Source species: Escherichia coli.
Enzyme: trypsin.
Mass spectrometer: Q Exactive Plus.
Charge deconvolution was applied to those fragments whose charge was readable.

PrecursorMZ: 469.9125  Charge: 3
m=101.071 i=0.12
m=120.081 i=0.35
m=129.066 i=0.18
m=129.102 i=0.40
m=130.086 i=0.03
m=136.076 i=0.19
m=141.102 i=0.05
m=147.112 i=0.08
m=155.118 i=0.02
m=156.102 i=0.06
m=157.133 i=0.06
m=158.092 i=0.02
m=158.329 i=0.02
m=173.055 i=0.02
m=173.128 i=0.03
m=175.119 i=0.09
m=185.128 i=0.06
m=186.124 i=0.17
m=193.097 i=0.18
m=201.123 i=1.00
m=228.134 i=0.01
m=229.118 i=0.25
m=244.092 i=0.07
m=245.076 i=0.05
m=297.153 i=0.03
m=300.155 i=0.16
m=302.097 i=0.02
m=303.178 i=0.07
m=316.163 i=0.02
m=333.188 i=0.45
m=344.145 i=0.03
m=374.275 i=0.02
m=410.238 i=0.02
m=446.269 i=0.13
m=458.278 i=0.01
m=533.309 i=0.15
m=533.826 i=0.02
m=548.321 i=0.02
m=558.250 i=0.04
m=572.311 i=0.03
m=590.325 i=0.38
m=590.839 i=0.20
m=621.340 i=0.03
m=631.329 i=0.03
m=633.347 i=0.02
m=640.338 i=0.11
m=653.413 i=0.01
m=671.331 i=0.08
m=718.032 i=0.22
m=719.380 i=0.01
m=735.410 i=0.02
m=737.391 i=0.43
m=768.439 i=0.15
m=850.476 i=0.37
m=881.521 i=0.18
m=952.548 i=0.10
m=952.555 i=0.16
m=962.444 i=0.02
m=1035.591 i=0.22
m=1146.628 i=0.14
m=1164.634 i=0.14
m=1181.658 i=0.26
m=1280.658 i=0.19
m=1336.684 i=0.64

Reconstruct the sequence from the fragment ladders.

The precursor, m/z 469.9125 with charge state 3+, has neutral mass 1406.716 Da.

Reading from the C-terminal end, the y series starts at water plus a proton (19.018):
y1 175.119: +156.101 = R
y3 333.188: +158.069 = a mass that would fit A + S, or G + T
y4 446.269: +113.081 = L/I
y5 533.309: +87.040 = S
y6 590.325: +57.016 = G
y7 737.391: +147.066 = F
y8 850.476: +113.085 = L/I
y10 1035.591: +185.115 = a mass that would fit G + K
y11 1164.634: +129.043 = E
y13 1336.684: +172.050 = a mass that would fit D + G
Remaining mass between the last y ion and MH+: 71.04 = A

b series, N-terminal residue first, counted from a proton (1.007):
b(n) 129.066: +128.059 = a mass that would fit Q, or A + G
b(n) 244.092: +115.026 = D
b(n) 558.250: +314.158 = a mass that would fit K + W
b(n) 671.331: +113.081 = L/I
b(n) 962.444: +291.113 = a mass that would fit Q + Y

Joining the ladders at b 129.066 and y 1336.684: 57.02 = G

Reading, N- to C-terminus: AGDE[185.115]LFGSL[158.069]R (unresolved stretches are given as masses). L = Leu or Ile.

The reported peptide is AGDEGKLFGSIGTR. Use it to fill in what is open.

185.115: GK, 185.116 by calculation
158.069: GT, 158.069 by calculation
Calculated mass 1406.715 Da; observed 1406.716 Da.

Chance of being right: 99%
Marked peaks: 201.123 is int SI | 1336.684 is y13 | 333.188 is y3 | 737.391 is y7 | 590.325 is y6 | 850.476 is y8 | 120.081 is immonium F | 1035.591 is y10 | 129.066 is b2 | 186.124 is int GK | 533.309 is y5 | 1164.634 is y11 | 1146.628 is y11-H2O | 446.269 is y4 | 101.071 is a2 | 640.338 is y12++ | 175.119 is y1 | 671.331 is b7 | 244.092 is b3 | 245.076 is int DE | 558.250 is b6 | 572.311 is y6-H2O | 173.128 is int SI-CO | 631.329 is y12-H2O++ | 158.092 is y1-NH3 | 316.163 is y3-NH3 | 962.444 is b10 | 173.055 is int GD | 302.097 is int GDE | 719.380 is y7-H2O